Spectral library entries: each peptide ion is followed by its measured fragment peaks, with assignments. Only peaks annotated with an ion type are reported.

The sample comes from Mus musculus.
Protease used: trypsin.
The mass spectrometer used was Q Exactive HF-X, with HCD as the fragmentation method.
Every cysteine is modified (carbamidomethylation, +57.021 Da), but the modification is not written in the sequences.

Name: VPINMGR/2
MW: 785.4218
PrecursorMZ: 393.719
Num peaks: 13
104.053 10 imm(M)
112.087 4 imm(R-17)
158.092 4 y1-17
169.134 10 a2
175.120 19 y1
197.129 11 b2
214.130 5 y2-18
344.184 100 y6^2
363.180 7 y3
477.224 62 y4
573.280 21 y5-17
590.309 46 y5
687.361 31 y6
Probability: 0.99

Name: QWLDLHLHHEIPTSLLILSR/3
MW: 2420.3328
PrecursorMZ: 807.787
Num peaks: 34
101.072 8 a1
102.055 6 imm(E)
110.072 22 imm(H)
159.092 10 imm(W)
175.120 10 y1
201.123 7 internal-SL
287.152 17 a2
315.146 7 b2
500.315 11 y9^2
525.246 7 b4-18
526.234 7 b4-17
582.289 9 b9-17^2
601.407 7 y5
646.322 21 b10-18^2
646.814 57 b10-17^2
655.324 8 b10^2
702.865 18 b11-18^2
703.358 38 b11-17^2
711.864 10 b11^2
793.405 8 b6
801.513 8 y7
801.788 29 parent-18^3
802.115 69 parent-17^3
902.576 7 y8
940.040 8 y16^2
997.568 18 y17^2
999.622 100 y9
1025.517 9 b8-18
1026.519 10 b8-17
1054.107 26 y18^2
1112.698 13 y10
1241.748 12 y11
1378.799 7 y12
1405.696 8 b11-17
Probability: 0.99